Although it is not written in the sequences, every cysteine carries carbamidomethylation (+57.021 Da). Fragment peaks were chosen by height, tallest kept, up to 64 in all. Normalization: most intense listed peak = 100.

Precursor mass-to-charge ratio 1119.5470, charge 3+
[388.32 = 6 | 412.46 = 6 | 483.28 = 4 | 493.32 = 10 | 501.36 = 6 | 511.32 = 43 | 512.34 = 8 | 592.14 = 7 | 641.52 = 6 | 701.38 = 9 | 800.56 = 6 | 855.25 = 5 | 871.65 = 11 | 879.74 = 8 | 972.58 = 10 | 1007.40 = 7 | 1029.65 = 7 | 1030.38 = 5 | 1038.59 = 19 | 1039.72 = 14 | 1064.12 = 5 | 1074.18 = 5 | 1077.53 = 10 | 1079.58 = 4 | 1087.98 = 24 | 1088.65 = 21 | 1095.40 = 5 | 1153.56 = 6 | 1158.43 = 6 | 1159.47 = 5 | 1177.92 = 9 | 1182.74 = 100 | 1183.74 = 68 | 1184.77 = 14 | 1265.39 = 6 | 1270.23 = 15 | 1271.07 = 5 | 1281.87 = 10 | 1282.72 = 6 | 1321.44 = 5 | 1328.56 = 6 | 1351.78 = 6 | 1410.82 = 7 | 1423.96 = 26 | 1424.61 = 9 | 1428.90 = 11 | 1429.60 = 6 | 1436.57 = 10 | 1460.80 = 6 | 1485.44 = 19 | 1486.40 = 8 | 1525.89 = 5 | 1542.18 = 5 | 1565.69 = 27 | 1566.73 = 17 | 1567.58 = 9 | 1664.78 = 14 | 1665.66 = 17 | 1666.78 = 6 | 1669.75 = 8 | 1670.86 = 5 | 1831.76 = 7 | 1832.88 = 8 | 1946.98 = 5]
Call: SPGGLVPETAEDEQEEYDEVPLTAVEAILQK
Confidence: 0.99
Elemental formula: C146H230N34O56 | Calculated monoisotopic mass: 3355.6195 Da | Bonds covered: 11 of 30 | Residues the ladder does not order: S1-V6, P7-D12, E13-Y17, D18-E19, P21-L22, E26-A27, L29-K31
Assignments: 388.32 (y3), 493.32 (b6-H2O), 501.36 (y4), 511.32 (b6), 512.34 (b6 13C), 592.14 (y11 2+), 641.52 (y12 2+), 701.38 (y6), 800.56 (y7), 871.65 (y8), 972.58 (y9), 1038.59 (b11 or b19 2+), 1087.98 (b20 2+), 1153.56 (b12), 1182.74 (y11), 1183.74 (y11 13C), 1270.23 (b24-H2O 2+), 1281.87 (y12), 1328.56 (b25 2+), 1423.96 (y25 2+), 1428.90 (b27 2+), 1485.44 (b28 2+), 1525.89 (y14), 1831.76 (b17), 1832.88 (b17 13C)

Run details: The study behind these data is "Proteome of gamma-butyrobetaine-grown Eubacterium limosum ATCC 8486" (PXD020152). This one is from Eubacterium limosum. Recorded for this sample: strain: ATCC 8486; genome: CP019962.1; material: cells; treatment: gamma-butyrobetaine as growth substrate; dose: 50 mM; medium: defined anaerobic low salt medium. The digestion used trypsin. Mass spectrometer: Orbitrap Fusion. Fragments were measured at unit resolution, so match them within 0.5 m/z.